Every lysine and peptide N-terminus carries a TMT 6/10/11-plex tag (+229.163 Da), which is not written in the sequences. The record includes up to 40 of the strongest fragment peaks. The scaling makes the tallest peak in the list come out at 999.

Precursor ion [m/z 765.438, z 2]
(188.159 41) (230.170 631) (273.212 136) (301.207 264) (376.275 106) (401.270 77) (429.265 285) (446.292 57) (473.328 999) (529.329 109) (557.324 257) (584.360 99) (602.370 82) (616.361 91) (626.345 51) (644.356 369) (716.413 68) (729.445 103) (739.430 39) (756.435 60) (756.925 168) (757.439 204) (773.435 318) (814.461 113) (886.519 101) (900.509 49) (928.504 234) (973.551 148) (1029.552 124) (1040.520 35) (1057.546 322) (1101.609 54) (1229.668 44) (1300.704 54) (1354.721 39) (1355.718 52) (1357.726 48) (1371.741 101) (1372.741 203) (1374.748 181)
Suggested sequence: AQQSIGNEPK (99%)
Elemental formula: C60[13C]8H114N16[15N]2O21; Intensity explained: 88%; Protein match: E3 SUMO-protein ligase RanBP2 (Nup358, A0A0B4K7J2); Location: 1736-1745; Precursor neutral mass: 1528.861 Da; Residues the ladder does not order: none
Fragment matches: y1 (376.275); y2 (473.328); y3 (602.370); y4 (716.413); y5 (773.435); y6 (886.519); y7 (973.551); y8 (1101.609); y9 (1229.668); b1 (301.207); b2 (429.265); b3 (557.324); b4 (644.356); b5 (757.439); b6 (814.461); b7 (928.504); b8 (1057.546); y3-H2O (584.360); b4-H2O (626.345); b5-H2O (739.430); b8-NH3 (1040.520); a1 (273.212); a2 (401.270); a3 (529.329); a4 (616.361); a5 (729.445); a7 (900.509); a8 (1029.552); precursor-H2O++ (756.435); precursor-NH3++ (756.925); tag ion (230.170)

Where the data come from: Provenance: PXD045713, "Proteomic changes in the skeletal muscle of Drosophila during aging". The analysed material came from Drosophila melanogaster. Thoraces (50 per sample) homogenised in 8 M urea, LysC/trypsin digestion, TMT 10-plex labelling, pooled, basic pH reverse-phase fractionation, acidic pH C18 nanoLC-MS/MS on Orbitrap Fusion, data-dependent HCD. Conditions of this sample: run type: fraction series; strain: w1118; material: thorax (skeletal muscle), male; mixed conditions: age 1 week and 8 weeks; fraction: 10. Proteins were proteolysed with trypsin. Fragmentation: HCD; instrument: Orbitrap Fusion.